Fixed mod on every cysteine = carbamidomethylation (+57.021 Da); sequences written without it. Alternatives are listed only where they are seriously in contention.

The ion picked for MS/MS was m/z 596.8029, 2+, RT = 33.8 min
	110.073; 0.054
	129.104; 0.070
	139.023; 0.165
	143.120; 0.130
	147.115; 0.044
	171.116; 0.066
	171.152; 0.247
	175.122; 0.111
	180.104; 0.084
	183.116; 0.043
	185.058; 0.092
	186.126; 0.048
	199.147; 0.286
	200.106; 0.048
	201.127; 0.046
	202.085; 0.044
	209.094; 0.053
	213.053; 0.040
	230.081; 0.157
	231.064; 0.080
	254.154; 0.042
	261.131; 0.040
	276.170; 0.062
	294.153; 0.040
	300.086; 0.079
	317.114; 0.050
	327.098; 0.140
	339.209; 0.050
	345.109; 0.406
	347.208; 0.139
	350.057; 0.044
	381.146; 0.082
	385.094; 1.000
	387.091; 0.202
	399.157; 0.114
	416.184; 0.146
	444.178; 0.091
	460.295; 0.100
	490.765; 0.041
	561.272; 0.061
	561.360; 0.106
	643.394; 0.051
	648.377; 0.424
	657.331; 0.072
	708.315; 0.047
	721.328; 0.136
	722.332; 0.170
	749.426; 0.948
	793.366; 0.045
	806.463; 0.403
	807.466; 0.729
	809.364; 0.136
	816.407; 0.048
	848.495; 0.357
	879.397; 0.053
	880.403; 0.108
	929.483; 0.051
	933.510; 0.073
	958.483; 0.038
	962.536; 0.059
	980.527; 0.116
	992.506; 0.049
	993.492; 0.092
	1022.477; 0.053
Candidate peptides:
1. DNN[Deamidated]VTSTIATR | 0.50
2. DN[Deamidated]NVTSTIATR | 0.50
Precursor neutral mass: 1191.591 Da
Assigned peaks, assuming the first: 749.426 = y7+, 648.377 = y6+, 345.109 = b3+, 848.495 = y8+, 230.081 = b2+, 416.184 = a4+, 327.098 = b3-H2O+, 347.208 = y3+, 175.122 = y1+, 460.295 = y4+, 444.178 = b4+, 276.170 = y2+, 317.114 = a3+, 202.085 = a2+, 213.053 = b2-NH3+

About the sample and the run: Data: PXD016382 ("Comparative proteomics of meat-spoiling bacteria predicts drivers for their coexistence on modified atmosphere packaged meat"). Proteolysis was carried out with trypsin. Fragmentation by HCD; spectra measured on Q Exactive HF-X.